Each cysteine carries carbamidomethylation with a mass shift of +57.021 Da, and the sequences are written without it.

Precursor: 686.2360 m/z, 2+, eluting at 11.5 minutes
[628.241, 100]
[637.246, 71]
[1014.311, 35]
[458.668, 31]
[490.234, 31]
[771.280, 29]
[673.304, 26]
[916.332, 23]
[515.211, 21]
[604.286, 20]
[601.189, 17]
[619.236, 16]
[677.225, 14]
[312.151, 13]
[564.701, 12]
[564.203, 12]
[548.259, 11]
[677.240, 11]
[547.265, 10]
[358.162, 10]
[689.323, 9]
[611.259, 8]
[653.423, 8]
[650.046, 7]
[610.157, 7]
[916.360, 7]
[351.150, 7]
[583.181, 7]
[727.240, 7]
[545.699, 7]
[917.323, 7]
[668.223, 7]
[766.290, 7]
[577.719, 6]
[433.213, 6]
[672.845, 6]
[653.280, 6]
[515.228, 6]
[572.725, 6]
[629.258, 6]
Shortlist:
- EDIY[+79.9663]S[+79.9663]GGGGGGSR	confident
Share of listed intensity explained: 60%; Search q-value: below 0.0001; From protein: Heterogeneous nuclear ribonucleoprotein A0 (HNRNPA0, Q13151); Organism: Homo sapiens
Peak assignments: y5 = 433.213, y6 = 490.234, y7 = 547.265, y8 = 604.286, y9 = 771.280, y10 = 1014.311, y11^2 = 564.203, b3 = 358.162, b4 = 601.189, y9-H3PO4 = 673.304, y10-H3PO4 = 916.332, y10-H3PO4^2 = 458.668, y11-H3PO4^2 = 515.211, y12-H3PO4^2 = 572.725, b4-H2O = 583.181, b6-H3PO4 = 727.240, parent-H3PO4^2 = 637.246, parent-H2O^2 = 677.225, y11^2 isotope = 564.701

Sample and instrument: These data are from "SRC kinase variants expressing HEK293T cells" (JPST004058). This sample is of Homo sapiens origin. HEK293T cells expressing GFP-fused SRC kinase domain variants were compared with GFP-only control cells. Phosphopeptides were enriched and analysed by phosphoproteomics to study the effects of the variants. Experimental condition: strain: HEK293T; material: cell lysate; extract: TiO2 phosphopeptide enrichment. Proteins were subjected to digestion with trypsin.